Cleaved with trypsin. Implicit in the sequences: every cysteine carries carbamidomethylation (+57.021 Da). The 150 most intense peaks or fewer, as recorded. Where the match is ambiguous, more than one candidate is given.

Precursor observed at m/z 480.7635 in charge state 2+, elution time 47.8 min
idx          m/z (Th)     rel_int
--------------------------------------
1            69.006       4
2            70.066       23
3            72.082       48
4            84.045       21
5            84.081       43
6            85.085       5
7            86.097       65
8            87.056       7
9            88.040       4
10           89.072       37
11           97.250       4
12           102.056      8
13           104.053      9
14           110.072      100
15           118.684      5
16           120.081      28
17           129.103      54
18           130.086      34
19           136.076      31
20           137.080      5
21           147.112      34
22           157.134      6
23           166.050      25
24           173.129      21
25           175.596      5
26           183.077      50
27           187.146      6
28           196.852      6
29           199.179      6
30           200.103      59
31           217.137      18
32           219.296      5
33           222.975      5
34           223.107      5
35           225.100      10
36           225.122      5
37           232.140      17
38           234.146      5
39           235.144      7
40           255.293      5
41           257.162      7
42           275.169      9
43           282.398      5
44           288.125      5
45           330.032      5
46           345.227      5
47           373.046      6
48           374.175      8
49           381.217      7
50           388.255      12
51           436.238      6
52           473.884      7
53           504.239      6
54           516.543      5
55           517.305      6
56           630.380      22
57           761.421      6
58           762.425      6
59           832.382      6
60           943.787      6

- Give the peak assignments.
  86.10: Imm-L/I, 200.10: b2, 129.10: y1-H2O, 183.08: b2-NH3, 84.08: Imm-K-NH3, 147.11: y1, 130.09: y1-NH3, 630.38: y5, 84.05: Imm-E-H2O, 388.26: y3, 104.05: Imm-M, 275.17: y2, 374.18: int MLE, 102.06: Imm-E, 257.16: y2-H2O, 381.22: y6²⁺, 436.24: y7-H2O²⁺, 761.42: y6, 85.09: Imm-K-NH3 M+1

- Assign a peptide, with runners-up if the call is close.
  1. AQMLELQK: 0.99